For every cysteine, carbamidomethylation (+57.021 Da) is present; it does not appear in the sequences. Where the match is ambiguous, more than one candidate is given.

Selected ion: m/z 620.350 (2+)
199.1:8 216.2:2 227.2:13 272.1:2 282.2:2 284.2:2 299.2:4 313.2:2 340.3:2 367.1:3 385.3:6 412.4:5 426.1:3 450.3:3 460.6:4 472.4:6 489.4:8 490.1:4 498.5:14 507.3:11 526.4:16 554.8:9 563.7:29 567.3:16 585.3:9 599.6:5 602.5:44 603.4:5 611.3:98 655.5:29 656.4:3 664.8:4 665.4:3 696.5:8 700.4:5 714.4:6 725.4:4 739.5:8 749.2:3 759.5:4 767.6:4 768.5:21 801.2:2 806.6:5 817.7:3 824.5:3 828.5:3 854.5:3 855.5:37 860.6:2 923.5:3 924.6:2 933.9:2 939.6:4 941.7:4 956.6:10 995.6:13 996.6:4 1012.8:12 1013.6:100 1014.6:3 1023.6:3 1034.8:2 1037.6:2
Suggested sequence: ILGTSLENLNR[Label:13C(6)15N(4)], confident
Mods: a heavy SILAC label on R11; Formula: C46[13C]6H92N12[15N]4O18; Theoretical neutral mass: 1238.6858 Da; Share of listed intensity explained: 73%; Source protein: Carbamoyl phosphate synthase large chain (carB, A6QGA4); Observed mass: 1238.685 Da
Fragment annotation:
199.1 8 a2
216.2 2 none
227.2 13 b2
272.1 2 none
282.2 2 y2-NH3
284.2 2 b3
299.2 4 y2
313.2 2 none
340.3 2 none
367.1 3 none
385.3 6 b4
412.4 5 y3
426.1 3 none
450.3 3 none
460.6 4 none
472.4 6 b5
489.4 8 none
490.1 4 none
498.5 14 y9-H2O(2+)
507.3 11 y9(2+)
526.4 16 y4
554.8 9 none
563.7 29 y10(2+)
567.3 16 b6-H2O
585.3 9 none
599.6 5 none
602.5 44 none
603.4 5 none
611.3 98 prec-H2O(2+)
655.5 29 y5
656.4 3 y5 M+1
664.8 4 none
665.4 3 none
696.5 8 b7-H2O
700.4 5 none
714.4 6 b7
725.4 4 none
739.5 8 none
749.2 3 none
759.5 4 none
767.6 4 none
768.5 21 y6
801.2 2 none
806.6 5 none
817.7 3 none
824.5 3 none
828.5 3 b8
854.5 3 none
855.5 37 y7
860.6 2 none
923.5 3 b9-H2O
924.6 2 none
933.9 2 none
939.6 4 y8-NH3
941.7 4 b9
956.6 10 y8
995.6 13 y9-H2O
996.6 4 none
1012.8 12 none
1013.6 100 y9
1014.6 3 y9 M+1
1023.6 3 none
1034.8 2 none
1037.6 2 b10-H2O

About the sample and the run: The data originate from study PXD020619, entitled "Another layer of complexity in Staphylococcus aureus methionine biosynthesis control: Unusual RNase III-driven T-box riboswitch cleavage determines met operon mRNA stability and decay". The sample analysed here came from Staphylococcus aureus subsp. aureus str. Newman. Sample conditions: strain: Newman; material: cells; medium: chemically defined medium without methionine; treatment: methionine addition after methionine deprivation; dose: 10 mM methionine. Cleaved with trypsin. Fragments were measured at unit resolution, so match them within 0.5 m/z.